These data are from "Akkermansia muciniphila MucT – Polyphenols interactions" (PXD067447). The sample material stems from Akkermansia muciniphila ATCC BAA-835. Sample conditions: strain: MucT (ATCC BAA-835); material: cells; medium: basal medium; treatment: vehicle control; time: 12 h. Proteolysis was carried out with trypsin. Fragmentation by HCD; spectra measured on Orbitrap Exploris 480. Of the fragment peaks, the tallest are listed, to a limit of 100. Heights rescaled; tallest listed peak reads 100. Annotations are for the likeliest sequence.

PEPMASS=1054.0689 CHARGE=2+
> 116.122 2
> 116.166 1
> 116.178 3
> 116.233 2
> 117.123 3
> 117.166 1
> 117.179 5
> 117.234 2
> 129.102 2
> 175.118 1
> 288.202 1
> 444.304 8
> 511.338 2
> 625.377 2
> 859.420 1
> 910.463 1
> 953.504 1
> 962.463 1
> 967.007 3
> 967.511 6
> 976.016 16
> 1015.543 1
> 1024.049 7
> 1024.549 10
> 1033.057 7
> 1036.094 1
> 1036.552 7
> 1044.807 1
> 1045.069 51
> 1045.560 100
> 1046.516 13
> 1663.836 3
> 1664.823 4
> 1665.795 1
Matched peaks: 175.118 is y1, 288.202 is y2, 444.304 is y3, 511.338 is b5, 625.377 is b6, 910.463 is b16^2, 953.504 is y16-NH3^2, 967.007 is b17^2, 967.511 is b17^2 isotope, 1045.069 is p-H2O^2, 1045.560 is p-NH3^2, 1663.836 is b15
Suggested sequence: ALAVRNPYQAMAVYDRLR (90%)
Precursor mass error: +3.6 ppm
Explained intensity: 66%
Backbone bonds with an ion: 5 of 17
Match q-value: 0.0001
Protein: Uncharacterized protein (Amuc_1473, B2UL22)
Position in protein: 168-185
Protein's organism: Akkermansia muciniphila
Precursor neutral mass: 2106.123 Da